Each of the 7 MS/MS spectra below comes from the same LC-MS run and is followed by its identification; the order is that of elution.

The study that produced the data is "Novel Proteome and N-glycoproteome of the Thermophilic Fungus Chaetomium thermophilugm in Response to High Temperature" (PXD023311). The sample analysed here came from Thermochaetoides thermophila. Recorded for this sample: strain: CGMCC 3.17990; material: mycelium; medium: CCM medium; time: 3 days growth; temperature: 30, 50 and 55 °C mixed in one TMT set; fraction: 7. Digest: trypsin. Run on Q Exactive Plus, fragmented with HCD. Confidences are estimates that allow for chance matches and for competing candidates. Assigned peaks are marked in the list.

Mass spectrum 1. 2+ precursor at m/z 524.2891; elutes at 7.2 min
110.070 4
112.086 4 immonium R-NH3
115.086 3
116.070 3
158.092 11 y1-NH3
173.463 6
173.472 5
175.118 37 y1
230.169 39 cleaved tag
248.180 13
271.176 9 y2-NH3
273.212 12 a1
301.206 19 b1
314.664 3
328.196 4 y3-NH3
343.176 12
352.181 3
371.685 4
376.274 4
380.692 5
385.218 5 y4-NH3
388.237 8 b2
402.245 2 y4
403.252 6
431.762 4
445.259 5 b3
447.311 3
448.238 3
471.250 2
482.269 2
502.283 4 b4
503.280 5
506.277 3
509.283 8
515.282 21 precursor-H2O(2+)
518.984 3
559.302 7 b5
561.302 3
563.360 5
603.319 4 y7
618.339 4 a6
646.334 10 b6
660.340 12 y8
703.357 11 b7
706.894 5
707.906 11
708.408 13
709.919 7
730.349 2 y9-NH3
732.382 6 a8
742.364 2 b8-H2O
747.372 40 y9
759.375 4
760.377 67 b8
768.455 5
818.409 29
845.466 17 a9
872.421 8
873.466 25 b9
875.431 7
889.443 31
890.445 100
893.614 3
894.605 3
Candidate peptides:
#1 [TMT6plex]-ASGGGSGGLR (prob. 0.99)

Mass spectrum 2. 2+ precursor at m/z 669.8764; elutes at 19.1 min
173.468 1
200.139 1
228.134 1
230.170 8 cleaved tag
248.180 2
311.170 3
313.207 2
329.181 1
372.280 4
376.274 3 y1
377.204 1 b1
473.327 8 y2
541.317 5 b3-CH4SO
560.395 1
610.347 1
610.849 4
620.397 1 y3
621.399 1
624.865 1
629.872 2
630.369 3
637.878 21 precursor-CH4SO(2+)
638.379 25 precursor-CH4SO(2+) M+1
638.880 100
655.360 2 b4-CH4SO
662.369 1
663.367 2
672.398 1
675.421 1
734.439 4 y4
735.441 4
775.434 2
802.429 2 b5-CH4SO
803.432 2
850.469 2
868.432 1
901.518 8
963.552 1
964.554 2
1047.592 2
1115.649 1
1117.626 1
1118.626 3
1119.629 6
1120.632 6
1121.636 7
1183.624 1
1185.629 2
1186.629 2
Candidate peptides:
#1 [TMT6plex]-M[Oxidation]IDNFPK[TMT6plex] (prob. 0.90)

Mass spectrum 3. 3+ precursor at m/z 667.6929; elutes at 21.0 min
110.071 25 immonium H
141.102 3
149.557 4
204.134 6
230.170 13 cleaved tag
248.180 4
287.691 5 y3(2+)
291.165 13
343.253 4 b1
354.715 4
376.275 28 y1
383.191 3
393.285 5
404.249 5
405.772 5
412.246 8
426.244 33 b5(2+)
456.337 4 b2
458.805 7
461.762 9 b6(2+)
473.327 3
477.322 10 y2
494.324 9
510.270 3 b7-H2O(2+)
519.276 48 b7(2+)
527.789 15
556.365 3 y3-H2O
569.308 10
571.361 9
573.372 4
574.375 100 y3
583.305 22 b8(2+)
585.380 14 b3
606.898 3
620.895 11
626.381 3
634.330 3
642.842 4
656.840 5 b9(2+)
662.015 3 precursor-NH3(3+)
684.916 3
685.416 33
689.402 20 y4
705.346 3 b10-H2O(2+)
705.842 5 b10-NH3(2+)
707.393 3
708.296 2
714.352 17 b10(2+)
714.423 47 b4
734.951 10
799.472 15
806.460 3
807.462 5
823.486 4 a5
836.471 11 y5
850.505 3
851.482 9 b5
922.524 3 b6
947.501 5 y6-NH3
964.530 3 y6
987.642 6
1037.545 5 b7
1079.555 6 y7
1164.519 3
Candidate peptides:
#1 [TMT6plex]-LLEEHADQFDPTK[TMT6plex] (prob. 0.99)

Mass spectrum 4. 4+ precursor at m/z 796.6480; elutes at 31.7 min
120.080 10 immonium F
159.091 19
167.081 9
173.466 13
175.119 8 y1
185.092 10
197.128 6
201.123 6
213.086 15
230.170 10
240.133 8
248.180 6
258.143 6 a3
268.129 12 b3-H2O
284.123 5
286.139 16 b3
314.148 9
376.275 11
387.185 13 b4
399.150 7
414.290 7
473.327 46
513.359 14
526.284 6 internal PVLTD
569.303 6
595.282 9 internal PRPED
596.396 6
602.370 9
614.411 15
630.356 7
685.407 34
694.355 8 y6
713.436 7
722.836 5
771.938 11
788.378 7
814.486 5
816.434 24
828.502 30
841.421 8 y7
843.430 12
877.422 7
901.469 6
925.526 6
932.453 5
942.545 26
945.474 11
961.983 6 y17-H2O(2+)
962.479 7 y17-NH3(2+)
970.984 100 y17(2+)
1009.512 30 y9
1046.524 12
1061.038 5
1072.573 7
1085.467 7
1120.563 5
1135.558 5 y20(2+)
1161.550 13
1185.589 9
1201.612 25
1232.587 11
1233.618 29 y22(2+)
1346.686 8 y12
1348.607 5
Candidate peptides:
#1 [Acetyl]-GSVTPSFPVLTDPRPEDHSLPAFMVSTTR (prob. 0.90)
Probable second peptide in the scan: [TMT6plex]-IAVTVDNPDADTEWNDILR (3+), giving b2 = 414.29 | b3 = 513.36 | y5 = 630.36 | y6 = 816.43 | b6 = 828.50 | b7 = 942.55 | y7 = 945.47 | y8 = 1046.52 | y9 = 1161.55 | y10 = 1232.59

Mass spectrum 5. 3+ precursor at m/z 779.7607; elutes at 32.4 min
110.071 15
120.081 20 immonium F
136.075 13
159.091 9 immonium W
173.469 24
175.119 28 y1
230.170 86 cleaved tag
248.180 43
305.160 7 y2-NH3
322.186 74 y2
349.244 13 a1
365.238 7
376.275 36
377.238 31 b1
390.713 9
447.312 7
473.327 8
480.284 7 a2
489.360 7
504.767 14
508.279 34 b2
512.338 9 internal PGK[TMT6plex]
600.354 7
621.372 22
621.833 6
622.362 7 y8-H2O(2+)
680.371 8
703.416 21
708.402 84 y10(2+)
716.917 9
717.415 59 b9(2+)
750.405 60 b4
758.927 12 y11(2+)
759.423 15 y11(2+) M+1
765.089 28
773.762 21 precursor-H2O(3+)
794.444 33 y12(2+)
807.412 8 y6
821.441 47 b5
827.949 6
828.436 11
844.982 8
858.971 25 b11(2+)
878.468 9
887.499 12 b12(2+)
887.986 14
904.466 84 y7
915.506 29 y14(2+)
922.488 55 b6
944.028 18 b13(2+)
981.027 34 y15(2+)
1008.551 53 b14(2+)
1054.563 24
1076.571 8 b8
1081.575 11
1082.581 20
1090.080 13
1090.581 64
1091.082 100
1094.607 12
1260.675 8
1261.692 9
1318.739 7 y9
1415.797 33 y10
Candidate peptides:
#1 [TMT6plex]-FMLEATPGK[TMT6plex]PWGIEFR (prob. 0.99)

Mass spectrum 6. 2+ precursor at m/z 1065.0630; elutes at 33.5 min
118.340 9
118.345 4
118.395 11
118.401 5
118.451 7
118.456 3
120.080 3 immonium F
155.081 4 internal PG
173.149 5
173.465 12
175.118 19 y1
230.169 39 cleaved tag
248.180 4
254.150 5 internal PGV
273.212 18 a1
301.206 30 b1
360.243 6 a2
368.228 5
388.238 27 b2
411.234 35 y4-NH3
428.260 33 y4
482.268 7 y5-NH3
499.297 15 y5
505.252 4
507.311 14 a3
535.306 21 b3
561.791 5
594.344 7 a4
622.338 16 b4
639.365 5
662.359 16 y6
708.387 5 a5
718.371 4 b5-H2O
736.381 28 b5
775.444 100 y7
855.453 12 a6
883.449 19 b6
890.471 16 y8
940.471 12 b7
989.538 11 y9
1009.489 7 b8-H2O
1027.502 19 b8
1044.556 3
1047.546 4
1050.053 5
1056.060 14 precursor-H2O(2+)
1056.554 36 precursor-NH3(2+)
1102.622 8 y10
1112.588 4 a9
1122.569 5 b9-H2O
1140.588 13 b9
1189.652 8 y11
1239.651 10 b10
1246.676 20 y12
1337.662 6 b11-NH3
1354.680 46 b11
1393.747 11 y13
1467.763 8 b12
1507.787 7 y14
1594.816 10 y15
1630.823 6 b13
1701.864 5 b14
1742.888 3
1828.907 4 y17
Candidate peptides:
#1 [TMT6plex]-ASFSNFGSLVDIYAPGVR (prob. 0.99)

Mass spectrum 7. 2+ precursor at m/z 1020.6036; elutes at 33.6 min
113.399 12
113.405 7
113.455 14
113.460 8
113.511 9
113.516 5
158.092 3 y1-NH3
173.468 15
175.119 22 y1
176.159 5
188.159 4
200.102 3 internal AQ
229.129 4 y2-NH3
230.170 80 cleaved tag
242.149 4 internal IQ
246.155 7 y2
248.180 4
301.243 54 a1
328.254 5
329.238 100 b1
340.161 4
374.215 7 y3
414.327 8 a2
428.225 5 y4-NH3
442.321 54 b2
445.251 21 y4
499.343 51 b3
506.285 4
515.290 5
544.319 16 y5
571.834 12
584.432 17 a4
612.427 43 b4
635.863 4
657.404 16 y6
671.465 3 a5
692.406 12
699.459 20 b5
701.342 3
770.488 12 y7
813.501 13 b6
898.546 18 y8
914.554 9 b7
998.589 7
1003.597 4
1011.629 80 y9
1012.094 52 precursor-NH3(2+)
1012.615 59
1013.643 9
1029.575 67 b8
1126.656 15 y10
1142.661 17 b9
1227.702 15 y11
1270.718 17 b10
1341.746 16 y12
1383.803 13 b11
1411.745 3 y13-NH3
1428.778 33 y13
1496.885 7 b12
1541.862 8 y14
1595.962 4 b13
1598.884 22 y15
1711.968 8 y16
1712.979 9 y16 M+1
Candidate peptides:
#1 [TMT6plex]-VLGLSNTDIQLLVAQAR (prob. 0.99)